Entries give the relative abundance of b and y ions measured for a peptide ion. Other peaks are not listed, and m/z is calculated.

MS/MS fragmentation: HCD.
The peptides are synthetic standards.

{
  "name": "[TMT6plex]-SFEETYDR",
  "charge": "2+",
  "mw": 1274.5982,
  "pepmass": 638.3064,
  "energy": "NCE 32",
  "mz": [175.12, 290.15, 317.20, 453.21, 464.27, 554.26, 593.31, 683.30, 722.36, 812.34, 823.40, 959.41, 986.47, 1101.49],
  "intensity": [100, 3, 13, 3, 7, 23, 22, 13, 31, 4, 23, 9, 7, 47],
  "annotation": ["y1", "y2", "b1", "y3", "b2", "y4", "b3", "y5", "b4", "y6", "b5", "y7", "b6", "b7"]
}

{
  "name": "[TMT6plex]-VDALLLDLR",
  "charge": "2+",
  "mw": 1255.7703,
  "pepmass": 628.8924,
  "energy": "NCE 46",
  "mz": [175.12, 288.20, 329.24, 403.23, 444.27, 515.30, 516.31, 628.39, 629.40, 741.47, 742.48, 813.52],
  "intensity": [55, 100, 9, 2, 34, 24, 26, 15, 24, 4, 8, 1],
  "annotation": ["y1", "y2", "b1", "y3", "b2", "b3", "y4", "b4", "y5", "b5", "y6", "y7"]
}

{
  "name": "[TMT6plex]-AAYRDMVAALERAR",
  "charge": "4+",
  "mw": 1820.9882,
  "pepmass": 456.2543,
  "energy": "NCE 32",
  "mz": [175.12, 201.63, 246.16, 266.15, 301.21, 322.70, 346.21, 358.21, 372.24, 393.73, 402.26, 403.72, 429.90, 443.27, 469.24, 484.26, 507.94, 508.79, 518.78, 526.29, 531.30, 535.31, 549.97, 554.29, 566.30, 589.81, 644.38, 646.36, 710.88],
  "intensity": [36, 41, 15, 4, 9, 4, 18, 10, 34, 68, 5, 51, 4, 68, 30, 3, 9, 67, 41, 31, 6, 20, 13, 75, 68, 100, 3, 16, 13],
  "annotation": ["y1", "y3²⁺", "y2", "y4²⁺", "b1", "y5²⁺", "b4²⁺", "y6²⁺", "b2", "y7²⁺", "y3", "b5²⁺", "y11³⁺", "y8²⁺", "b6²⁺", "y12³⁺", "y13³⁺", "y9²⁺", "b7²⁺", "b12³⁺", "y4", "b3", "b13³⁺", "b8²⁺", "y10²⁺", "b9²⁺", "y5", "b10²⁺", "b11²⁺"]
}